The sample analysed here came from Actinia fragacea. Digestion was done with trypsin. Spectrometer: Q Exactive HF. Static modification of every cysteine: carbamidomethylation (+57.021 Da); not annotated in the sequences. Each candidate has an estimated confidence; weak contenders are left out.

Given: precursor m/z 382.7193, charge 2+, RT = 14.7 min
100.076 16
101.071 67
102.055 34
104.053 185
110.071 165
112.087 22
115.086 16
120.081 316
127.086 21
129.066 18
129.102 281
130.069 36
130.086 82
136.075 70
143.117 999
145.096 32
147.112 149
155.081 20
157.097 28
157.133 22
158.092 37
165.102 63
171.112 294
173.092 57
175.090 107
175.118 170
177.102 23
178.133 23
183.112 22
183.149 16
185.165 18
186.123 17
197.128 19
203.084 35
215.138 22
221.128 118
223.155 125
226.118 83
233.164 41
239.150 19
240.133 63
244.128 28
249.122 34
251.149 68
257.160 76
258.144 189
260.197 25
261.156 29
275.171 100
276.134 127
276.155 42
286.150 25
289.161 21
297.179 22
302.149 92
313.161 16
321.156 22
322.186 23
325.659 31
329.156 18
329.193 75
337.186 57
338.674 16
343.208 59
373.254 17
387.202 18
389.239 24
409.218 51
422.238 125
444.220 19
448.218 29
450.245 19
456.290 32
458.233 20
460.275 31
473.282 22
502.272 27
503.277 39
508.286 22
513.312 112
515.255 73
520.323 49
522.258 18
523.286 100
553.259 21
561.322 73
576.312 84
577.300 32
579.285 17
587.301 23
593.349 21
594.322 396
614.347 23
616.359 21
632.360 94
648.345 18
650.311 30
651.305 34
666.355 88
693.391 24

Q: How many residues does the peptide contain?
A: Number of residues: 7.

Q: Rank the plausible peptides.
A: AVATFQK (very strong, 99%)

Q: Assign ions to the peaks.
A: 101.07 is Q immonium, 120.08 is F immonium, 129.10 is y1-H2O, 130.09 is y1-NH3, 143.12 is a2, 145.10 is int. AT-CO, 147.11 is y1, 155.08 is int. AT-H2O, 171.11 is b2, 173.09 is int. AT, 221.13 is int. TF-CO, 249.12 is int. TF, 257.16 is y2-H2O, 258.14 is y2-NH3, 275.17 is y2, 276.13 is int. FQ, 422.24 is y3, 448.22 is int. ATFQ, 523.29 is y4, 576.31 is y5-H2O, 577.30 is y5-NH3, 594.32 is y5, 693.39 is y6

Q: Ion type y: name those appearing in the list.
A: y1, y2, y3, y4, y5 and y6.